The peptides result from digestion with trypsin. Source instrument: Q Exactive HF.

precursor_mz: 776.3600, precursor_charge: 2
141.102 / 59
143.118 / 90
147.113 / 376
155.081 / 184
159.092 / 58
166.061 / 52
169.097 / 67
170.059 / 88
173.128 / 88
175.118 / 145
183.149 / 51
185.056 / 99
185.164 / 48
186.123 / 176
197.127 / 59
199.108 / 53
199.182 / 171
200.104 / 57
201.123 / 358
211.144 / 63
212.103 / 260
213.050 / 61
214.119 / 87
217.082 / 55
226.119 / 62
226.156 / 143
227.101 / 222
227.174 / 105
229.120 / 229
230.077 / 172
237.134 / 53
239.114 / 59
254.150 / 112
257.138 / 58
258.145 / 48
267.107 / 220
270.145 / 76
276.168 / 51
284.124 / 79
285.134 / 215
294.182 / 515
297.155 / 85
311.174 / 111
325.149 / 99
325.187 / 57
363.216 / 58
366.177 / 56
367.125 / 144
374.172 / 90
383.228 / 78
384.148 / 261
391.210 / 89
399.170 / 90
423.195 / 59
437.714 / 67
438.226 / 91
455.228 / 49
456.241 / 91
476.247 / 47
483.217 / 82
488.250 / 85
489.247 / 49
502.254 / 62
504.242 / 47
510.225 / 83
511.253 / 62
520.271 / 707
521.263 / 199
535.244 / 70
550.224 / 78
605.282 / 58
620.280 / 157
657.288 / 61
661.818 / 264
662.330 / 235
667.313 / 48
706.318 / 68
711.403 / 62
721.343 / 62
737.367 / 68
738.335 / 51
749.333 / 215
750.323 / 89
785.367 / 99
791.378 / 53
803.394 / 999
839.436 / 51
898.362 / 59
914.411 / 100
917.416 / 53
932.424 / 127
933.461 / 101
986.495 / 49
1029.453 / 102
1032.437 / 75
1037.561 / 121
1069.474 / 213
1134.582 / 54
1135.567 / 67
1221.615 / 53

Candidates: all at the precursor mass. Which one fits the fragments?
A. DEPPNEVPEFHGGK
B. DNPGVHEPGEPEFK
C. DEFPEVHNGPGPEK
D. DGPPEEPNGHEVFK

Final answer: B, DNPGVHEPGEPEFK. Matching b and y ions: 1 for A, 14 for B, 1 for C and 2 for D.

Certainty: very strong, 99%
Fragment matches: {"y1+": 147.113, "b2-NH3+": 213.050, "b2+": 230.077, "int PGV": 254.150, "y2-H2O+": 276.168, "int EPG": 284.124, "y2+": 294.182, "int VHE": 366.177, "b4-NH3+": 367.125, "int PEF": 374.172, "b4+": 384.148, "int PGVH": 391.210, "int GVHE": 423.195, "b5+": 483.217, "y4+": 520.271, "y9++": 535.244, "b6+": 620.280, "int PGEPEF": 657.288, "y12++": 661.818, "b7+": 749.333, "y7+": 803.394, "y8-H2O+": 914.411, "y8+": 932.424, "b10+": 1032.437, "y9+": 1069.474}